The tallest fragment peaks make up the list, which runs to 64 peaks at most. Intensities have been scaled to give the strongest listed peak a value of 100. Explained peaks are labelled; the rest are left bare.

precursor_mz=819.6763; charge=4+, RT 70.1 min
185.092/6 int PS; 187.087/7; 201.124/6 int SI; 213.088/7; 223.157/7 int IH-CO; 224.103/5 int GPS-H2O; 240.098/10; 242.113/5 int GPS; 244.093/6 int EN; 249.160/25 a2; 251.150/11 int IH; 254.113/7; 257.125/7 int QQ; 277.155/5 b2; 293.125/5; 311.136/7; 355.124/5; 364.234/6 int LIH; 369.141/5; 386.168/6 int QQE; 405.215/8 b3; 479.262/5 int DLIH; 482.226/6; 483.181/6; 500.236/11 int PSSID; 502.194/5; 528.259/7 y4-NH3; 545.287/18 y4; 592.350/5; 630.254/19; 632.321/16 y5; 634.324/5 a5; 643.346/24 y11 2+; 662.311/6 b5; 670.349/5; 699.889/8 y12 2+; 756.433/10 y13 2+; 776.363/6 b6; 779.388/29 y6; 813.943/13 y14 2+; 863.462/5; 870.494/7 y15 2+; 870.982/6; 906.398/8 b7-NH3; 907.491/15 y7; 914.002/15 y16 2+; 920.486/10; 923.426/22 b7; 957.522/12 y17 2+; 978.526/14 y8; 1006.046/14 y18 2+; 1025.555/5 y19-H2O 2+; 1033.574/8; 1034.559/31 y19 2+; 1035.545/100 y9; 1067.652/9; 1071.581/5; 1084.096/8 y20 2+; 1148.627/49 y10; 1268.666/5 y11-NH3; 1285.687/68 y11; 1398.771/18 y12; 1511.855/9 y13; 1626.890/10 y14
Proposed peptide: YIQQENFWVGPSSIDLIHLGAKFSPC[Carbamidomethyl]IR [very strong]
Mods: carbamidomethylation on C26 | Bond coverage: 22 of 27

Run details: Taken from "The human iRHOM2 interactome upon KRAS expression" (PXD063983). The specimen is from Homo sapiens. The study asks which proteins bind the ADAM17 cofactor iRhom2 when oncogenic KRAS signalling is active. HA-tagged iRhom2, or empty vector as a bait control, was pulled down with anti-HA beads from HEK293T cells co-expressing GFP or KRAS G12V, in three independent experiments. Recorded for this sample: material: cells (anti-HA immunoprecipitate); genotype: HA-iRhom2 wild type; treatment: GFP control; medium: DMEM high glucose with 10% FBS; extract: anti-HA pull-down, on-bead tryptic digest. Cleaved with trypsin. Tandem mass spectra were obtained on Q Exactive by means of HCD fragmentation.